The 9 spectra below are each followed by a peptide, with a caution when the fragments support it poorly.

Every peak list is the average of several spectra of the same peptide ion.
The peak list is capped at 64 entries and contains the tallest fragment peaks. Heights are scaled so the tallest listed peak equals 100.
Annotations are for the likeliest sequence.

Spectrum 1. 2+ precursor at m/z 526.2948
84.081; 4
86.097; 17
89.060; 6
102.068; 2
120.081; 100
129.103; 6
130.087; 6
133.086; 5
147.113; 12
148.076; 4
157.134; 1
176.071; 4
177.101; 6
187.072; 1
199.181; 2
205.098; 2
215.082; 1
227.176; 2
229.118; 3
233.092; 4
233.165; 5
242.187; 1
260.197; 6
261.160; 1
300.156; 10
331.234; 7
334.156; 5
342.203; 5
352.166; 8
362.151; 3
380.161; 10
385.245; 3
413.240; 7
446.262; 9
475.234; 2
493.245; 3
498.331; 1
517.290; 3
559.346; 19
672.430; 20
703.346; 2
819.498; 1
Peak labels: 147.11 [y1 +K], 260.20 [y2 +L], 331.23 [y3 +A], 446.26 [y4 +D], 559.35 [y5 +L], 672.43 [y6 +L], 819.50 [y7 +F], 176.07 [b1 +(fo)-F], 233.09 [b2 +G], 380.16 [b3 +F], 493.25 [b4 +L], 129.10 [y1-18], 130.09 [y1-17], 242.19 [y2-18], 215.08 [b2-18], 362.15 [b3-18], 475.23 [b4-18], 703.35 [b6-18], 148.08 [a1], 205.10 [a2], 352.17 [a3], 517.29 [precursor-18^2], 187.07 [internal DA], 199.18 [internal LL-28], 227.18 [internal LL], 229.12 [internal LD], 233.17 [internal FL-28], 261.16 [internal FL], 300.16 [internal LDA], 342.20 [internal LLD], 413.24 [internal LLDA], 84.08 [K-17 immonium], 86.10 [L/I immonium], 120.08 [F immonium]
Sequences that fit: {"(fo)-FGFLLDALK": "almost certain"}
Cleavages seen: 8 of 8

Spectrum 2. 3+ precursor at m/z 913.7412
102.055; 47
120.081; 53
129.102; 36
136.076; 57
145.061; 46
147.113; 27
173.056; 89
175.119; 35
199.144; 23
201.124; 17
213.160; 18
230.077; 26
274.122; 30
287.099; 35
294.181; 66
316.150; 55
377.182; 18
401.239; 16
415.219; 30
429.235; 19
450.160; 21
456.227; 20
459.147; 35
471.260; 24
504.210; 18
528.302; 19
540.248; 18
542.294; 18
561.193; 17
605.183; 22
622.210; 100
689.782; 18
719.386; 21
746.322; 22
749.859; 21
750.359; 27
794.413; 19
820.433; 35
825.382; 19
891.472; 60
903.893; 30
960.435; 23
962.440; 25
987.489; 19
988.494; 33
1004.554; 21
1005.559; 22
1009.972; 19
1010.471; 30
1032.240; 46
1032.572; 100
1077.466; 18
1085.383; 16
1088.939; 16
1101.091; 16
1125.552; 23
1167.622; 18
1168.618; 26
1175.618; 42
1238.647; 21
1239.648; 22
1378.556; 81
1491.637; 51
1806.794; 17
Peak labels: 147.11 [y1 +K], 294.18 [y2 +F], 540.25 [y4 +MD], 825.38 [y7 +LGD], 962.44 [y8 +H], 1077.47 [y9 +D], 1378.56 [y12 +GDE], 689.78 [y12^2], 1491.64 [y13 +L], 746.32 [y13^2], 1806.79 [y16 +SDI], 903.89 [y16^2], 960.44 [y17^2 +L], 1009.97 [y18^2 +V], 173.06 [b1 +(carb)-E], 230.08 [b2 +G], 459.15 [b4 +DN], 622.21 [b5 +Y], 129.10 [y1-18], 605.18 [b5-17], 145.06 [a1], 199.14 [internal VV], 201.12 [internal LS], 213.16 [internal VL], 287.10 [internal GDN], 316.15 [internal LSD], 377.18 [internal NYV], 415.22 [internal VLSD], 429.24 [internal LSDI], 450.16 [internal GDNY], 102.06 [E immonium], 120.08 [F immonium], 136.08 [Y immonium], 1010.47 [y18^2+i]
Sequences that fit: {"(carb)-EGDNYVVLSDILGDEDHLGDMDFK": "almost certain"}
Cleavages seen: 15 of 23

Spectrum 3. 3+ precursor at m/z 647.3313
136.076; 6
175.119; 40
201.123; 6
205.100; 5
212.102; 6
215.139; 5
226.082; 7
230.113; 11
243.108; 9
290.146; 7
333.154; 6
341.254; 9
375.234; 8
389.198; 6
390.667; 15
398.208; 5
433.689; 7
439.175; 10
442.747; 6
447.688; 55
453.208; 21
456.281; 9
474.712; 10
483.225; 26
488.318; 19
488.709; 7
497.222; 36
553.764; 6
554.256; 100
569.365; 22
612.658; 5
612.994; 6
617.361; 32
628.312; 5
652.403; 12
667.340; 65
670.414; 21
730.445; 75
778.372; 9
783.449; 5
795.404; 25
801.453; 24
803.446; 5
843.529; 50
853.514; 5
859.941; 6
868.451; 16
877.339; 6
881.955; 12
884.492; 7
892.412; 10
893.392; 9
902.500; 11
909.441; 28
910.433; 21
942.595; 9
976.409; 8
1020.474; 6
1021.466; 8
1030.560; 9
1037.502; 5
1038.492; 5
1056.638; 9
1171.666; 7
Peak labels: 175.12 [y1 +R], 290.15 [y2 +D], 453.21 [y3 +Y], 554.26 [y4 +T], 667.34 [y5 +I], 795.40 [y6 +Q], 910.43 [y7 +N(deam)], 1038.49 [y8 +Q], 341.25 [b3 +KLV], 456.28 [b4 +D], 569.37 [b5 +I], 670.41 [b6 +T], 801.45 [b7 +M], 902.50 [b8 +T], 1030.56 [b9 +Q], 778.37 [y6-17], 389.20 [y6-18^2], 892.41 [y7-18], 893.39 [y7-17], 1020.47 [y8-18], 1021.47 [y8-17], 652.40 [b6-18], 783.45 [b7-18], 884.49 [b8-18], 442.75 [b8-18^2], 212.10 [internal TQ-18], 215.14 [internal IT], 230.11 [internal TQ], 136.08 [Y immonium]
Sequences that fit: {"KLVDITMTQN(deam)QITYDR": "more likely than not", "KLVDITMTQ(deam)NQITYDR": "less likely"}
The doubt is over which residue is modified.

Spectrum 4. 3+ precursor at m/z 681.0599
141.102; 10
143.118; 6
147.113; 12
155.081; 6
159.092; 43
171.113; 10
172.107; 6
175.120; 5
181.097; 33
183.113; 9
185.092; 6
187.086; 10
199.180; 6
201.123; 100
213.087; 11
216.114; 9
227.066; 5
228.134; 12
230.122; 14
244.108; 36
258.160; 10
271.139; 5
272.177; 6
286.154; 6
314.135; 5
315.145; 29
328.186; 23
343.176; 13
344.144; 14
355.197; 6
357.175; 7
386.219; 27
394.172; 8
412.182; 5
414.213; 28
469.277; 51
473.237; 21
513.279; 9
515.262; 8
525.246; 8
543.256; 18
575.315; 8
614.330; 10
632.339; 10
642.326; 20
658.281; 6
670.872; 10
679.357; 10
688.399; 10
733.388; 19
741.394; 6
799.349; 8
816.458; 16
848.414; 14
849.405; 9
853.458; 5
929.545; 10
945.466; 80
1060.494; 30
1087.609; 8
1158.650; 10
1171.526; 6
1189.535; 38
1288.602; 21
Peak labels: 175.12 [y1 +R], 575.32 [y5], 688.40 [y6 +L], 816.46 [y7 +Q], 929.55 [y8 +L], 1087.61 [y10 +GT], 1158.65 [y11 +A]
Sequences that fit: {"TLELVKQAAGTLQLDITAR": "highly likely"}
Cleavages seen: 7 of 18

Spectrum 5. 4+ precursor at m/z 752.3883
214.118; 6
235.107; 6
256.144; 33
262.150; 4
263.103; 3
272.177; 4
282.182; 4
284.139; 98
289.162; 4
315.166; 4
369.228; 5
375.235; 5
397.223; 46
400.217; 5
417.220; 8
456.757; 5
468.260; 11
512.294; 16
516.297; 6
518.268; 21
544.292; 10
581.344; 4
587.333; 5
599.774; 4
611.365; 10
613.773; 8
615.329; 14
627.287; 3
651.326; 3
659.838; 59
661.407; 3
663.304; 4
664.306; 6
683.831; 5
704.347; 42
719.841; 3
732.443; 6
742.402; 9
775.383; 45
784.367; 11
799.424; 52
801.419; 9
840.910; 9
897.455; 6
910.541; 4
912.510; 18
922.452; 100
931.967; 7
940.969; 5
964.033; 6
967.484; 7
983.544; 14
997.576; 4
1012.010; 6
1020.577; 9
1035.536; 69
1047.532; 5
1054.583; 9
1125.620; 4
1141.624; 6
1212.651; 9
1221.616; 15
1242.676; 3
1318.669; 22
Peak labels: 262.15 [y2 +SR], 375.24 [y3 +L], 512.29 [y4 +H], 611.37 [y5 +V], 742.40 [y6 +M], 799.42 [y7 +G], 400.22 [y7^2], 912.51 [y8 +I], 456.76 [y8^2], 983.54 [y9 +A], 1054.58 [y10 +A], 1125.62 [y11 +A], 1212.65 [y12 +S], 315.17 [b3 +NSL]
Sequences that fit: {"NSLDSVSDR(cit)DHVLELLSAAAIGMVHLSR": "highly likely"}
Cleavages seen: 12 of 27

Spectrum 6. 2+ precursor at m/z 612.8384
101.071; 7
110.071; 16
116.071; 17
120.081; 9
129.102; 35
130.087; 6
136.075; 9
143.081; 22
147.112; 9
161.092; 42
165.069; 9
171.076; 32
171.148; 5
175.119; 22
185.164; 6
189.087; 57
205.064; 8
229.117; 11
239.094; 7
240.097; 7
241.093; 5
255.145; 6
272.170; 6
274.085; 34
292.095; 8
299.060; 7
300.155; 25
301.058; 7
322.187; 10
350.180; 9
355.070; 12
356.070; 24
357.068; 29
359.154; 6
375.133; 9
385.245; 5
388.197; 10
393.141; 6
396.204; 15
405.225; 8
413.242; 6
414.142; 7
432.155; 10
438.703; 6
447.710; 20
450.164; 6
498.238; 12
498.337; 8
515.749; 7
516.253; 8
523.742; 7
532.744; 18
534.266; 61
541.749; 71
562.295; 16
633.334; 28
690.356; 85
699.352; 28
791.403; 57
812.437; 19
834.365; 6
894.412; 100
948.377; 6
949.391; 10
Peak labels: 175.12 [y1 +R], 562.30 [y5], 699.35 [y6 +H], 350.18 [y6^2], 812.44 [y7 +L], 229.12 [b2 +LD], 300.16 [b3 +A], 413.24 [b4 +L], 385.25 [a4], 101.07 [Q immonium], 110.07 [H immonium]
Sequences that fit: {"LDALLHTSAQR": "highly likely"}
Cleavages seen: 6 of 10

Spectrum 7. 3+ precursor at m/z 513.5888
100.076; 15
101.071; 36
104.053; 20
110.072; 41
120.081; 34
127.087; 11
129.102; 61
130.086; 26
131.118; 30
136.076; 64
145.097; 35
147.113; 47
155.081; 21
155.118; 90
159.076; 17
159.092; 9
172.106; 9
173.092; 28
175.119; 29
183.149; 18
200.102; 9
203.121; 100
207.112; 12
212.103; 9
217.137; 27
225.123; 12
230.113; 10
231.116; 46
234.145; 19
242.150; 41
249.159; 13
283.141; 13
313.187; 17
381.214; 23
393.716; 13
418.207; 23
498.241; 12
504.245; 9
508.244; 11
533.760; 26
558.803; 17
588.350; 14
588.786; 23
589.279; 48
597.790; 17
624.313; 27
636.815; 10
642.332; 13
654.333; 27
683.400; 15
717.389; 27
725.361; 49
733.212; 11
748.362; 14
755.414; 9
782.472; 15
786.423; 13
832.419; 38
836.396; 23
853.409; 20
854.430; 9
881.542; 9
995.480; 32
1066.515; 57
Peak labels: 147.11 [y1 +K], 588.35 [y5], 717.39 [y6 +E], 832.42 [y7 +D], 995.48 [y8 +Y], 498.24 [y8^2], 1066.52 [y9 +A], 533.76 [y9^2], 231.12 [b2 +VM], 129.10 [y1-18], 130.09 [y1-17], 589.28 [y10-18^2], 203.12 [a2], 104.05 [M immonium], 136.08 [Y immonium]
Sequences that fit: {"VMLQ(deam)AYDEGRLDK": "almost certain"}
Cleavages seen: 7 of 12

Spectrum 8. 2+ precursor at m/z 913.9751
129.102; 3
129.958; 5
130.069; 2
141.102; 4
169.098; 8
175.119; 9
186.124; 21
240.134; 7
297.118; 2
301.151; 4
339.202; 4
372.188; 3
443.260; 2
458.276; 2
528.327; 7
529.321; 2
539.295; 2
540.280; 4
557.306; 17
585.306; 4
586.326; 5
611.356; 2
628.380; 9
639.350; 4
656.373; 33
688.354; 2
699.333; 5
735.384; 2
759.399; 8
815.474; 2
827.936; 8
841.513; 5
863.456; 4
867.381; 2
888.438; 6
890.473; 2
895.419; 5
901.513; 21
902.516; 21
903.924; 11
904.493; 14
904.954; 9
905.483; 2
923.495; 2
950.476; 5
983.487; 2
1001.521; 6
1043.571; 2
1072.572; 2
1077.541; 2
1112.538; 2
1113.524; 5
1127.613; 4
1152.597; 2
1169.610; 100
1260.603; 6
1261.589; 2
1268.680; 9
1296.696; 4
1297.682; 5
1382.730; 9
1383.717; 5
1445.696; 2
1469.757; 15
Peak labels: 175.12 [y1 +R], 528.33 [y4 +PQK], 1383.72 [y12], 1152.60 [y10-18], 339.20 [b3-18], 540.28 [b5-18], 639.35 [b6-18], 904.95 [precursor-18^2], 905.48 [precursor-17^2], 529.32 [y4+i]
Sequences that fit: {"VAK(cm)SNVPALEAC(cm)PQKR": "about even"}

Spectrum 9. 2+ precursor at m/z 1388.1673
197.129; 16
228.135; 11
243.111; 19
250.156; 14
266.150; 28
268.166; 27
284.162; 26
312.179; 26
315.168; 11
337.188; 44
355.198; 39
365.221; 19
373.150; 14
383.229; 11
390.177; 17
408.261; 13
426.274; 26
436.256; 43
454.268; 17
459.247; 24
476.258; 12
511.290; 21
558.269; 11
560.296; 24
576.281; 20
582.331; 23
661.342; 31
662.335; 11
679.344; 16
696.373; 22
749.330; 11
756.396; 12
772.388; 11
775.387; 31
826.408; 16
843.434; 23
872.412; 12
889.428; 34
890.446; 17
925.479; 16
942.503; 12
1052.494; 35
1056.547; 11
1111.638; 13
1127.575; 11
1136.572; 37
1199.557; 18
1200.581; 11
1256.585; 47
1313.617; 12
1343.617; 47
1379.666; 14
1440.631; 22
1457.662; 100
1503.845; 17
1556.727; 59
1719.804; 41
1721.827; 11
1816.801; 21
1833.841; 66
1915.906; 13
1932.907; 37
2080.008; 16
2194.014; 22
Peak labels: 312.18 [y2 +HR], 459.25 [y3 +F], 560.30 [y4 +T], 661.34 [y5 +T], 775.39 [y6 +N], 889.43 [y7 +N], 1052.49 [y8 +Y], 1199.56 [y9 +F], 1256.59 [y10 +G], 1343.62 [y11 +S], 1457.66 [y12 +N], 1556.73 [y13 +V], 1719.80 [y14 +Y], 1833.84 [y15 +N], 1932.91 [y16 +V], 2194.01 [y18 +NF], 268.17 [b3 +APV], 355.20 [b4 +S], 454.27 [b5 +V], 582.33 [b6 +Q], 696.37 [b7 +N], 843.43 [b8 +F], 942.50 [b9 +V], 1056.55 [b10 +N], 872.41 [y7-17], 1440.63 [y12-17], 1816.80 [y15-17], 250.16 [b3-18], 337.19 [b4-18], 436.26 [b5-18], 679.34 [b7-17], 826.41 [b8-17], 925.48 [b9-17], 426.27 [a5], 1379.67 [precursor-17^2], 197.13 [internal PV], 228.14 [internal VQ], 243.11 [internal QN], 266.15 [internal PVS-18], 284.16 [internal PVS], 315.17 [internal SVQ], 383.23 [internal PVSV], 390.18 [internal QNF], 476.26 [internal VNYV], 511.29 [internal PVSVQ], 662.34 [y5+i], 890.45 [y7+i]
Sequences that fit: {"APVSVQNFVNYVNSGFYNNTTFHR": "almost certain"}
Cleavages seen: 20 of 23

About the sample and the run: The origin of the sample is Escherichia coli. Acquired with HCD fragmentation.